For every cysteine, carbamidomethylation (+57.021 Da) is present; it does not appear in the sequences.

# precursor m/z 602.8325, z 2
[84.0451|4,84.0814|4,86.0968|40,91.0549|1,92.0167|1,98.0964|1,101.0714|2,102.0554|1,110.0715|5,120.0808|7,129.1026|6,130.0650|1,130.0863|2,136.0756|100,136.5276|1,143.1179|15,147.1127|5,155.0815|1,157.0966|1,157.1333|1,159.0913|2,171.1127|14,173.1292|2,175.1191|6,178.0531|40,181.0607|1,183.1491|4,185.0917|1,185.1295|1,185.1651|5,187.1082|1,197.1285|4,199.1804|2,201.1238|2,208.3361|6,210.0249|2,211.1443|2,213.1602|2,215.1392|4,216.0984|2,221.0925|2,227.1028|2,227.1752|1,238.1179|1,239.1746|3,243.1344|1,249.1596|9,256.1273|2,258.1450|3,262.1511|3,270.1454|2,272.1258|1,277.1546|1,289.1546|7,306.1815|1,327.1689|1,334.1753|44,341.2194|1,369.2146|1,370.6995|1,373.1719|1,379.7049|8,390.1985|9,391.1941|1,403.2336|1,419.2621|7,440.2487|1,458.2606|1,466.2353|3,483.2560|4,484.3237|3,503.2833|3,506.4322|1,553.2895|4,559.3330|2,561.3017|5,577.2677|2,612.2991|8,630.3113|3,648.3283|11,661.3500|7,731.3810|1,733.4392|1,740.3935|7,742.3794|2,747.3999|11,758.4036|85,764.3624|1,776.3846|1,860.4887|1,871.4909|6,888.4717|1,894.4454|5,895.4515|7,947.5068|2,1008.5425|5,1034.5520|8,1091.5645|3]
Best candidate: AVSSLVSAVESR
Chance of being right: 95%
Modifications: none
Formula: C50H89N15O19
Monoisotopic mass: 1203.6459 Da
Error: +3.8 ppm
Share of listed intensity explained: 20%
Backbone bonds with an ion: 9 of 11
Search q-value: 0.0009
Protein: Acetolactate synthase I/II/III large subunit (RAM_13320, A0A9R0U7V9)
Taxon: Amycolatopsis mediterranei
Neutral mass: 1203.650 Da
Ion assignments:
| m/z | ion |
|---|---|
| 84.0451 | imm. E-H2O |
| 86.0968 | imm. L/I |
| 102.0554 | imm. E |
| 143.1179 | a2 |
| 171.1127 | b2 |
| 175.1191 | y1 |
| 258.1450 | b3 |
| 262.1511 | y2 |
| 327.1689 | b4-H2O |
| 391.1941 | y3 |
| 440.2487 | b5-H2O |
| 458.2606 | b5 |
| 561.3017 | y5 |
| 648.3283 | y6 |
| 747.3999 | y7 |
| 860.4887 | y8 |
| 1034.5520 | y10 |
Probably mixed in: LGYLPGTLNEK (2+, m/z 602.83): y1 147.1127, b3 334.1753, y3 390.1985, y4 503.2833, y6 661.3500, y7 758.4036, y8 871.4909

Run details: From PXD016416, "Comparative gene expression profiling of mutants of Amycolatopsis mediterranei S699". The sample comes from Amycolatopsis mediterranei S699. Recorded for this sample: material: cells. Digestion: trypsin. Acquired on Q Exactive.